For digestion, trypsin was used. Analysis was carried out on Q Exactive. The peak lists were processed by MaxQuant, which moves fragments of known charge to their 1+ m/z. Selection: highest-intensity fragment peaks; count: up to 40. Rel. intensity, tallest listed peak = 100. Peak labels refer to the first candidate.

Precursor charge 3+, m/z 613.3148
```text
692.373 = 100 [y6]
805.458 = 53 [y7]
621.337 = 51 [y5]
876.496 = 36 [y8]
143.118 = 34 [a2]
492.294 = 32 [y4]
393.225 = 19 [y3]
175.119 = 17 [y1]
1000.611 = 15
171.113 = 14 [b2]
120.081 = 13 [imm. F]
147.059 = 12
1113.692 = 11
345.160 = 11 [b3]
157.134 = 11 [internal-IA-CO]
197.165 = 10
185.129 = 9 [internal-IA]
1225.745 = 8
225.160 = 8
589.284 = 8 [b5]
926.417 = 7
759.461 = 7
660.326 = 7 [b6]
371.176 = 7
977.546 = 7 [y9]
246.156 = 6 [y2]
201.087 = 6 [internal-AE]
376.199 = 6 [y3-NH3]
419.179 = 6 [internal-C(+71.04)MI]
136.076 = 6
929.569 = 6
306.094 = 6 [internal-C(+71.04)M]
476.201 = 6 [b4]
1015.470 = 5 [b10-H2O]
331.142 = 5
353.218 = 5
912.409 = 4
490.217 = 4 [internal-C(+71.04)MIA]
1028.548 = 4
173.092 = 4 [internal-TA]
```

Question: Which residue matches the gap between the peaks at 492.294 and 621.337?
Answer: The peaks are 129.043 apart, matching glutamate (E) with residue mass 129.043.

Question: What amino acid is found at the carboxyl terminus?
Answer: Residue: arginine (R).

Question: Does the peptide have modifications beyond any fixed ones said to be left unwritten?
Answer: Yes - propionamide on C3.

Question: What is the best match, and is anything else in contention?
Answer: AVC(+71.04)MIANSTAIAEVFAR
Confidence in the match: good, 90%